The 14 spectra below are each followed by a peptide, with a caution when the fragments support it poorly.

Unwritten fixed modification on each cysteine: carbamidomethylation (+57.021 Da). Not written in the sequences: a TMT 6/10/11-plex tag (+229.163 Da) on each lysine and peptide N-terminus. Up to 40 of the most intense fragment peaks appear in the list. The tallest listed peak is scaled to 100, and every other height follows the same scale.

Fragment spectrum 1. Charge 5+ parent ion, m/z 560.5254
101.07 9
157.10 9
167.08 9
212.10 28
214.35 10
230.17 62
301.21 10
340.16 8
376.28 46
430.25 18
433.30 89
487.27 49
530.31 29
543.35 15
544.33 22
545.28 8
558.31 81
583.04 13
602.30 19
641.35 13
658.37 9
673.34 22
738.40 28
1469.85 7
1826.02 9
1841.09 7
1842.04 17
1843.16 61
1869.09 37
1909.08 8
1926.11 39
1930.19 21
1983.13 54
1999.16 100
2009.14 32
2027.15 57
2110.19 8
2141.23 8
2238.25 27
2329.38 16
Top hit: no reliable match

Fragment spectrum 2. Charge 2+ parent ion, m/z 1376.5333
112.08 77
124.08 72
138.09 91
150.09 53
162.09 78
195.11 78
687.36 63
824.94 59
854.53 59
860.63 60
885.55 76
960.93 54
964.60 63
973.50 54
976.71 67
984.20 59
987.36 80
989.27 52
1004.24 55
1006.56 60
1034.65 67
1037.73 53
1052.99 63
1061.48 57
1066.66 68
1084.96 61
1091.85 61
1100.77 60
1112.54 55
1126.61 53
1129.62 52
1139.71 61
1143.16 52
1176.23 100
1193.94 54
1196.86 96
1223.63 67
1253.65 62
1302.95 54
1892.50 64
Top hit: no confident match

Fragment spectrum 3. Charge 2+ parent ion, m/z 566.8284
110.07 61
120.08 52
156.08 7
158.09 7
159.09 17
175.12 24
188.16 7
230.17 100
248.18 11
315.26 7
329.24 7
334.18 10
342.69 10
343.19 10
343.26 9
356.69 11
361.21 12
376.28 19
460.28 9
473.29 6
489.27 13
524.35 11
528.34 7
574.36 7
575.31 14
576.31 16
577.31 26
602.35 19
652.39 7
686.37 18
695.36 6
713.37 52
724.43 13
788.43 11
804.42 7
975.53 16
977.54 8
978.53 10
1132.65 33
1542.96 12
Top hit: VCLWIGR [0.65]
Fragment ions:
158.09  y1-NH3
159.09  Imm-W
175.12  y1
230.17  intact tag
329.24  b1
489.27  b2
574.36  a3
602.35  b3
788.43  b4
804.42  y6
1132.65  prec

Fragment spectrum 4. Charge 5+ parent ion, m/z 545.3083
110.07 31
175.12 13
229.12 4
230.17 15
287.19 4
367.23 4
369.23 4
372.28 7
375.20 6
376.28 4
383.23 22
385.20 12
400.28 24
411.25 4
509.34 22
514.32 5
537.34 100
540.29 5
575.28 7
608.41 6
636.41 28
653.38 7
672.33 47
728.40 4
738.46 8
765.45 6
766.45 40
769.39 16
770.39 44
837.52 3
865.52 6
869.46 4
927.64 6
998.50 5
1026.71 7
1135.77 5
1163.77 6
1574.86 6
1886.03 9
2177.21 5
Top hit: unknown

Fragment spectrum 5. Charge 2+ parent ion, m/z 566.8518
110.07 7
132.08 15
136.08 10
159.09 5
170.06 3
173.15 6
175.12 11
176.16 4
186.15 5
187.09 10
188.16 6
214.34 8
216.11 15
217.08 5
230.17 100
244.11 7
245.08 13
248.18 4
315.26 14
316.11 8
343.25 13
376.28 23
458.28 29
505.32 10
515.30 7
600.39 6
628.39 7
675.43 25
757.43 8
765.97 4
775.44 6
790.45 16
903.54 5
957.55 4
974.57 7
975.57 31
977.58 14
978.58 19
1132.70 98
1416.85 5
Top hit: none found

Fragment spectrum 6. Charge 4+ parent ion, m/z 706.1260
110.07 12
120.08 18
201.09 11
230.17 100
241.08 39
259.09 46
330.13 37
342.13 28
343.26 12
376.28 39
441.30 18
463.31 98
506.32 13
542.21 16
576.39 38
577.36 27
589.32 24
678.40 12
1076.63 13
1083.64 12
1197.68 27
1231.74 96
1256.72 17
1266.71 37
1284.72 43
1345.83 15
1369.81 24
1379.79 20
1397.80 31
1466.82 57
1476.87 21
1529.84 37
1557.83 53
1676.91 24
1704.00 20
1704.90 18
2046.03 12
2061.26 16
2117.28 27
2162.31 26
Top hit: IMDHKNSLCFPEDAEISK [0.99]
Fragment ions:
110.07  Imm-H
120.08  Imm-F
201.09  int(AE)
230.17  intact tag
342.13  int(PED)
343.26  b1
376.28  y1
463.31  y2
542.21  int(PEDAE)
576.39  y3
589.32  b3
1083.64  b5
1197.68  b6
1256.72  a7
1266.71  b7-H2O
1284.72  b7
1369.81  a8
1379.79  b8-H2O
1397.80  b8
1529.84  a9
1557.83  b9
1676.91  a10
1704.90  b10
2046.03  b13

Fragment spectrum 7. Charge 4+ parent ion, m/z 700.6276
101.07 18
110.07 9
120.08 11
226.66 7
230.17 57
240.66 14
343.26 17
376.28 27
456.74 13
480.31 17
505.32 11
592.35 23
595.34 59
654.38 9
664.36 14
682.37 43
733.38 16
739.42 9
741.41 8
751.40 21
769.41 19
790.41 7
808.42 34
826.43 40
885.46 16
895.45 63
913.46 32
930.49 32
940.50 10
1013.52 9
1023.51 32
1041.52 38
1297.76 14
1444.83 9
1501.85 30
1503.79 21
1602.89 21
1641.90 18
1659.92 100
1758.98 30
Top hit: LHDSSGSQVGTGFKSNFSEK [0.99]
Fragment ions:
101.07  Imm-Q
110.07  Imm-H
120.08  Imm-F
230.17  intact tag
240.66  b2^2+
343.26  b1
376.28  y1
480.31  b2
505.32  y2
592.35  y3
595.34  b3
654.38  a4
664.36  b4-H2O
682.37  b4
739.42  y4
741.41  a5
751.40  b5-H2O
769.41  b5
808.42  b6-H2O
826.43  b6
885.46  a7
895.45  b7-H2O
913.46  b7
940.50  y6
1013.52  a8
1023.51  b8-H2O
1041.52  b8
1297.76  y7
1444.83  y8
1501.85  y9
1602.89  y10
1641.90  y11-H2O
1659.92  y11
1758.98  y12

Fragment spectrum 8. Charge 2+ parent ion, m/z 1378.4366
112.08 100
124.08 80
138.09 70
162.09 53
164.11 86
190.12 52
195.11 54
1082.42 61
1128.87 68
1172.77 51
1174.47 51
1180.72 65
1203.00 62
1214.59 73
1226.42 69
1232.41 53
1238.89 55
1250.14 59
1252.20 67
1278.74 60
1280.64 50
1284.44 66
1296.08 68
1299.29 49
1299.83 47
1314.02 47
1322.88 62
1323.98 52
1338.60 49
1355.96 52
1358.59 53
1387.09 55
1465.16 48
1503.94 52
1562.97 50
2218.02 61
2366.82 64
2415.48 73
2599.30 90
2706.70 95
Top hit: no confident match

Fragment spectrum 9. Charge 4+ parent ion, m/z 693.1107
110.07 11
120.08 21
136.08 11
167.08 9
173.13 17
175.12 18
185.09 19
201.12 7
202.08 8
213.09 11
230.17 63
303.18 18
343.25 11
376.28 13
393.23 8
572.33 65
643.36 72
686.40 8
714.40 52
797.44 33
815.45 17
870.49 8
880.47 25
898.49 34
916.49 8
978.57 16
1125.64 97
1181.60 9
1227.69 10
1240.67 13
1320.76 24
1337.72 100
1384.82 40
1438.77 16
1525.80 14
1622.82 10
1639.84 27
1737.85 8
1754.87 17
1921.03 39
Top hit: unknown

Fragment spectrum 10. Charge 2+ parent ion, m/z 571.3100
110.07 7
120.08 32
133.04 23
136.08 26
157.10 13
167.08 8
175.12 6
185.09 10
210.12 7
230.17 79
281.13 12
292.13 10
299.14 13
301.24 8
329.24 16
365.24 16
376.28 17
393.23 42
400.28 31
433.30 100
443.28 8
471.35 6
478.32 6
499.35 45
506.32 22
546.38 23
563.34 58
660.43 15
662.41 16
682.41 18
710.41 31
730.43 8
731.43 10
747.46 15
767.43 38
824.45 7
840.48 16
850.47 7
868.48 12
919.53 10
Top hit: VAVYSTCL [0.60]
Fragment ions:
133.04  Imm-C(cam)
136.08  Imm-Y
230.17  intact tag
292.13  y2
301.24  a1
329.24  b1
400.28  b2
471.35  a3
499.35  b3
662.41  b4
731.43  b5-H2O

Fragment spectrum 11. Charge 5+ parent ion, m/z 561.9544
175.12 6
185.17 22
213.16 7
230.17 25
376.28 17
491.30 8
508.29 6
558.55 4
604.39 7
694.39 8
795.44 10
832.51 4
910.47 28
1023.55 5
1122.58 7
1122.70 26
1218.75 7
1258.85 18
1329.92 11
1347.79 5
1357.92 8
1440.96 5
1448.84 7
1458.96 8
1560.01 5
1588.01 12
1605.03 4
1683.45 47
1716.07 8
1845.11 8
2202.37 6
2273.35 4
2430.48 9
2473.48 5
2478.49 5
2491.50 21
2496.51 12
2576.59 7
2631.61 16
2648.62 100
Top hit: unassigned

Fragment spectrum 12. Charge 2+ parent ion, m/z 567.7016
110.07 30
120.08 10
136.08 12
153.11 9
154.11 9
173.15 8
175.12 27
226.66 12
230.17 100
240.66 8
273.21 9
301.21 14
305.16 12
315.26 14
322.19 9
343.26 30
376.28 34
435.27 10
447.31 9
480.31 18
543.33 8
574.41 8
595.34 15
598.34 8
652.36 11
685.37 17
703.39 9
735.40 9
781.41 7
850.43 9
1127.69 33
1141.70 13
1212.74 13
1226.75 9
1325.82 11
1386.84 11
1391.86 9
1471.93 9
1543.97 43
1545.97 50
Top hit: no reliable match

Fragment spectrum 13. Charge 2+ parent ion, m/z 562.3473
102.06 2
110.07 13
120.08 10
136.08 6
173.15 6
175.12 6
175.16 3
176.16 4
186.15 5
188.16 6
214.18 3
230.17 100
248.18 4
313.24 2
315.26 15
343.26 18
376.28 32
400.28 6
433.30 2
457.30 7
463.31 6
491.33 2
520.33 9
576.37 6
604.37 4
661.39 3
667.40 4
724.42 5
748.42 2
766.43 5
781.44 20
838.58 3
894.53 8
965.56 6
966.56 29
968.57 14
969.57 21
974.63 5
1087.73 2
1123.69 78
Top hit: LGGFGSK [0.90]
Fragment ions:
120.08  Imm-F
230.17  intact tag
315.26  a1
343.26  b1
376.28  y1
400.28  b2
457.30  b3
463.31  y2
520.33  y3
576.37  a4
604.37  b4
661.39  b5
667.40  y4
724.42  y5
748.42  b6
781.44  y6
1123.69  prec

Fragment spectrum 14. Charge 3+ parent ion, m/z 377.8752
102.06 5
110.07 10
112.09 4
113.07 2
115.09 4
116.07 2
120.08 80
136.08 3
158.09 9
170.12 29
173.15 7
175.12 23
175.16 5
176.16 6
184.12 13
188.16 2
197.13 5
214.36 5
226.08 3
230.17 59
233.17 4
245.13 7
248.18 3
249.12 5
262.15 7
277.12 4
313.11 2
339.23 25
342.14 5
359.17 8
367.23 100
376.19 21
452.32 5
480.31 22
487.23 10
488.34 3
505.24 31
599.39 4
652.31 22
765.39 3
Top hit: HLFENSR [0.95]
Fragment ions:
102.06  Imm-E
110.07  Imm-H
112.09  Imm-R-NH3
120.08  Imm-F
158.09  y1-NH3
175.12  y1
184.12  b1^2+
230.17  intact tag
245.13  y2-NH3
249.12  int(FE-CO)
262.15  y2
277.12  int(FE)
339.23  a1
359.17  y3-NH3
367.23  b1
376.19  y3
452.32  a2
480.31  b2
487.23  y4-H2O
505.24  y4
599.39  a3
652.31  y5
765.39  y6

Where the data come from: The sample analysed here came from Homo sapiens. Protease used: trypsin. Instrument for these spectra: Q Exactive HF-X. Multiply charged fragments may be listed at their singly charged m/z, since the data were charge-deconvoluted.